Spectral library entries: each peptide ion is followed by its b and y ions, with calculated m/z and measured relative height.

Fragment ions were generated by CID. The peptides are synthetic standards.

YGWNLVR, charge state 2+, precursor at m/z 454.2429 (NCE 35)
744.415|53 [y6]
733.367|13 [b6]
687.394|90 [y5]
634.298|10 [b5]
521.214|12 [b4]
501.314|100 [y4]
407.171|32 [b3]
387.271|35 [y3]
372.711|2 [y6^2]
344.200|36 [y5^2]
274.187|58 [y2]
221.092|39 [b2]
175.119|33 [y1]

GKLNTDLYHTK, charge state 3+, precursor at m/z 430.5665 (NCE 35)
905.473|3 [b8]
877.441|10 [y7]
776.394|16 [y6]
742.409|9 [b7]
661.367|33 [y5]
629.325|57 [b6]
616.835|3 [y10^2]
572.293|26 [b10^2]
552.788|91 [y9^2]
548.283|100 [y4]
521.769|29 [b9^2]
514.298|10 [b5]
496.246|47 [y8^2]
453.240|3 [b8^2]
439.224|12 [y7^2]
413.251|40 [b4]
388.701|24 [y6^2]
385.219|40 [y3]
371.708|10 [b7^2]
331.187|97 [y5^2]
315.166|10 [b6^2]
299.208|10 [b3]
274.645|19 [y4^2]
257.653|3 [b5^2]
248.160|19 [y2]
193.113|5 [y3^2]
186.124|29 [b2]
147.113|5 [y1]

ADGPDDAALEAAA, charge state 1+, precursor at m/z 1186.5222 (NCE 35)
1097.475|100 [b12]
1026.438|63 [b11]
1000.458|7 [y11]
955.400|34 [b10]
943.437|2 [y10]
826.358|15 [b9]
713.274|9 [b8]
642.237|4 [b7]
571.199|3 [b6]
456.173|2 [b5]